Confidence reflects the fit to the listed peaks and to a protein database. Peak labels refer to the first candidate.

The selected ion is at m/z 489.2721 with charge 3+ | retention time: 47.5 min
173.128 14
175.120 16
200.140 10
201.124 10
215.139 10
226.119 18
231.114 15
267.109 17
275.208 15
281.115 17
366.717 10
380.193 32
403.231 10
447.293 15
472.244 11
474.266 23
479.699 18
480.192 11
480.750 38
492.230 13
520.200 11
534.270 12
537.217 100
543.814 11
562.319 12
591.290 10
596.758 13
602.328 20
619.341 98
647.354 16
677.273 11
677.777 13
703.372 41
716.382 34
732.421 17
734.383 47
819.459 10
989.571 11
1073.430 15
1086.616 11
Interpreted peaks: int. LS-CO (173.128), int. AK (200.140), int. LS (201.124), a2 (215.139), int. EH (267.109), y2 (275.208), y7++ (366.717), b3 (380.193), y4 (447.293), b5 (534.270), y11++ (543.814), y5 (562.319), y6 (619.341), b6 (647.354), y7 (732.421), b7 (734.383), y8 (819.459), y10 (989.571), y11 (1086.616)
Best hit: IEHPGLSIGDTAKK [0.99]
Modifications: none | Calculated monoisotopic mass: 1464.7936 Da | Cleavages seen: 9 of 13 | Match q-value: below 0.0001 | Protein: High mobility group protein B2 (Hmgb2, P30681) | Precursor neutral mass: 1464.794 Da

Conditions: The sample was sourced from Mus musculus. Digest: trypsin. Instrument = Orbitrap Exploris 480; fragmentation = HCD.